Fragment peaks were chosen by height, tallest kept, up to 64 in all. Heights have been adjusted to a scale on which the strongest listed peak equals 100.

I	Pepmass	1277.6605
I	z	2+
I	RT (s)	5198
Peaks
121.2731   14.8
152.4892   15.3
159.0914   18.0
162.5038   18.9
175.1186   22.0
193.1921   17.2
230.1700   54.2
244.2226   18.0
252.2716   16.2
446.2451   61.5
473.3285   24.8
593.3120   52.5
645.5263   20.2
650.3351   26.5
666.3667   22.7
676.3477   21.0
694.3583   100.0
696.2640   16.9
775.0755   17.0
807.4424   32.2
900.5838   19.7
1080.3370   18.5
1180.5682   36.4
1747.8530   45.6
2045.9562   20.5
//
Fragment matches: 175.12 y1, 1180.57 y10, 1747.85 y15, 446.25 b2, 593.31 b3, 694.36 b4, 807.44 b5, 676.35 b4-H2O, 666.37 a4, 159.09 immonium W, 230.17 whole tag
First choice: [+229.1629]-SEFTIPDLELPSWLSTGNYR
Estimated confidence: 0.90
Formula: C114[13C]4H177N26[15N]O36 | Error: +4.3 ppm | Share of listed intensity explained: 64% | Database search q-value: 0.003 | Protein: MD-2-related lipid-recognition domain-containing protein (GM2A, G1TAB2) | Protein positions: 150-169 | Species: Oryctolagus cuniculus | Measured neutral mass: 2553.306 Da

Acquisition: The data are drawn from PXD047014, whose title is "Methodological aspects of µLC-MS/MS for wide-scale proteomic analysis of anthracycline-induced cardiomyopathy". The biological material was derived from Oryctolagus cuniculus. LV myocardium lysed in SDC/urea, TCEP/MMTS, acetone precipitation, Lys-C/trypsin digestion, TMT 10-plex labelling and pooling, high-pH reversed-phase fractionation, microflow (HALO C18, 1 mm) or nanoflow LC on Q Exactive Plus, positive mode MS2. Experimental condition: strain: New Zealand White; material: left ventricular myocardium; tmt channels: daunorubicin-treated and saline control, 3 animals each. The proteins underwent trypsin digestion. For these spectra the fragmentation method was HCD.